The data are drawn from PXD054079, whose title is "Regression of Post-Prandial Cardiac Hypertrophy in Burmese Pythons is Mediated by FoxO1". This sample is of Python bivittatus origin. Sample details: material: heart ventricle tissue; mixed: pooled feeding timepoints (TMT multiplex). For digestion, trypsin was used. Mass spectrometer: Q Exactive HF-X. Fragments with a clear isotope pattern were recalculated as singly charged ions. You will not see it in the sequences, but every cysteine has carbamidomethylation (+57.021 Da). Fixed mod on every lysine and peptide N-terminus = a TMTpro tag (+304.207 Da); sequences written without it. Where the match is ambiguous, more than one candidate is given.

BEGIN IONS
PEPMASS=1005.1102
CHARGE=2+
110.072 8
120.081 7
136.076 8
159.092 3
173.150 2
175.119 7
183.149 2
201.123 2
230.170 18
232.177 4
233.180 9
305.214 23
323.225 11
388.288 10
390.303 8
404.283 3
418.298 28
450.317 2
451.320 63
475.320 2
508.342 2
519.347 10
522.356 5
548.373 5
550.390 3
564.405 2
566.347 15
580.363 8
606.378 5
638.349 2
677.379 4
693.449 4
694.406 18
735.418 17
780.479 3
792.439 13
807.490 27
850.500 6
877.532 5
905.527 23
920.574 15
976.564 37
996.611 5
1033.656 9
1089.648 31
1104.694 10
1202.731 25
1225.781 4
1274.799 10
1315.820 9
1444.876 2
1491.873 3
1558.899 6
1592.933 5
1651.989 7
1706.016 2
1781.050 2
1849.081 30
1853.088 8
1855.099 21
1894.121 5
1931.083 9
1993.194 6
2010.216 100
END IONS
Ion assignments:
451.320,y1+ +K
566.347,y2+ +D
694.406,y3+ +Q
807.490,y4+ +L
920.574,y5+ +I
1033.656,y6+ +L
1104.694,y7+ +A
1274.799,y9+ +GL
418.298,b1+ +L
519.347,b2+ +T
606.378,b3+ +S
735.418,b4+ +E
792.439,b5+ +G
905.527,b6+ +L
976.564,b7+ +A
1089.648,b8+ +L
1202.731,b9+ +I
1315.820,b10+ +L
1558.899,b12+ +QD
677.379,y3-NH3+
390.303,a1+
877.532,a6+
305.214,whole tag
Sequence: LTSEGLALILQDK
Assignment confidence: firm
Modified residues: only the fixed ones; Calculated monoisotopic mass: 2008.2065 Da; Precursor mass error: -0.3 ppm; Protein: Poly [ADP-ribose] polymerase 12 (PARP12, A0A9F5J189); Organism: Python bivittatus; Neutral mass: 2008.206 Da; Residues the ladder does not order: none